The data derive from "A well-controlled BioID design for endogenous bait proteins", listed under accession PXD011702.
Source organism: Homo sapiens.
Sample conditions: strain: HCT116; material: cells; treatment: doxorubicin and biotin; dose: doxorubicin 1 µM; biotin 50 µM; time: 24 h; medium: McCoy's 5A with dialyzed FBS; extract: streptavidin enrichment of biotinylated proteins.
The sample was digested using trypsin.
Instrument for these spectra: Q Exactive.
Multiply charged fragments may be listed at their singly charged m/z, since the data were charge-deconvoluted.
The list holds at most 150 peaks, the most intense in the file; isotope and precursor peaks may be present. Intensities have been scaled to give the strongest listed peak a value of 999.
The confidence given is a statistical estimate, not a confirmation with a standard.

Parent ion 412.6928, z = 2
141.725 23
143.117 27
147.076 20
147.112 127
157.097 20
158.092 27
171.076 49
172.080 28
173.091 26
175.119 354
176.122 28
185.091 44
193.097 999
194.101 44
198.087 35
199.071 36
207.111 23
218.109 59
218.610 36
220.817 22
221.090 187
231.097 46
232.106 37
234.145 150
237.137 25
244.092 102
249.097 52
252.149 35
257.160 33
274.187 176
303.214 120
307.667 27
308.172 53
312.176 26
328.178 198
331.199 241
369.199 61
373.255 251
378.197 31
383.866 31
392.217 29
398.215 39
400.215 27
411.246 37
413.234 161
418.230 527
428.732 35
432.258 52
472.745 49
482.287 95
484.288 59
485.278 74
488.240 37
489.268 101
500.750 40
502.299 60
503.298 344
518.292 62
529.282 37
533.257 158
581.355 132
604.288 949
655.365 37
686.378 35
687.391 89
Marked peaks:
147.112 y1 +K
234.145 y2 +S
331.199 y3 +P
418.230 y4 +S
533.257 y5 +D
604.288 y6 +A
221.090 b2 +GY
400.215 y4-H2O
193.097 a2
157.097 int(SP-CO)
185.091 int(SP)
194.101 a2 13C
What it could be:
1. GYADSPSK, 0.99
Modifications: none
Molecular formula: C35H53N9O14
Monoisotopic mass: 823.3712 Da
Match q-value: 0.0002
From protein: Adenylyl cyclase-associated protein 1 (CAP1, Q01518)
Taxon: Homo sapiens
Neutral mass: 823.371 Da